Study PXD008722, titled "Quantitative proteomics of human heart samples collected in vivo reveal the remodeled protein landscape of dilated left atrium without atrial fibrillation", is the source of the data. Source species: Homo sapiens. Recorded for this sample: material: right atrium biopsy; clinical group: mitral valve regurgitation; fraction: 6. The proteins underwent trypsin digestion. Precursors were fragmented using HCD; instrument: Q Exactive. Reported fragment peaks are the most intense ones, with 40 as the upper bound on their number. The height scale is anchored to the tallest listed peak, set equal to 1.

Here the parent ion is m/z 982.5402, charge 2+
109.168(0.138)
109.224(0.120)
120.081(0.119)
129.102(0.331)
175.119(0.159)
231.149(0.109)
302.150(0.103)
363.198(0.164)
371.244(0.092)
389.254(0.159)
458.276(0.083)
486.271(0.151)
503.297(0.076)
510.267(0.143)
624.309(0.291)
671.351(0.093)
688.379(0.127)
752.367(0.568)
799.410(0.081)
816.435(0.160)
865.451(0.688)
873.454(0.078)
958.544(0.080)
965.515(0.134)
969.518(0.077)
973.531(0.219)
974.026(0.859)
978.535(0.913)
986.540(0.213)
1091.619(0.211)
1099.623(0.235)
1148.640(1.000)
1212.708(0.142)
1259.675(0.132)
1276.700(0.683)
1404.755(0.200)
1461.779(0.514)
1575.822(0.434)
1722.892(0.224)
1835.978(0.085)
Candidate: KLFNGQQGIIIQNFSTR 99%
Modified residues: none
Elemental formula: C88H142N26O25
Calculated monoisotopic mass: 1963.0639 Da
Bonds covered: 15 of 16
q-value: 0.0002
Source protein: Neuronal growth regulator 1 (NEGR1, Q7Z3B1)
Location: 263-279
Taxon: Homo sapiens
Measured neutral mass: 1963.066 Da
Interpreted peaks:
175.12: y1
363.20: y3
510.27: y4
624.31: y5
752.37: y6
865.45: y7
978.54: y8
1091.62: y9
1148.64: y10
1276.70: y11
1404.76: y12
1461.78: y13
1575.82: y14
1722.89: y15
1835.98: y16
389.25: b3
503.30: b4
688.38: b6
816.44: b7
873.45: b8
986.54: b9
1099.62: b10
1212.71: b11
1259.68: y11-NH3
371.24: b3-H2O
486.27: b4-NH3
671.35: b6-NH3
799.41: b7-NH3
969.52: b9-NH3
958.54: a9
973.53: precursor-H2O(2+)
974.03: precursor-NH3(2+)
120.08: F immonium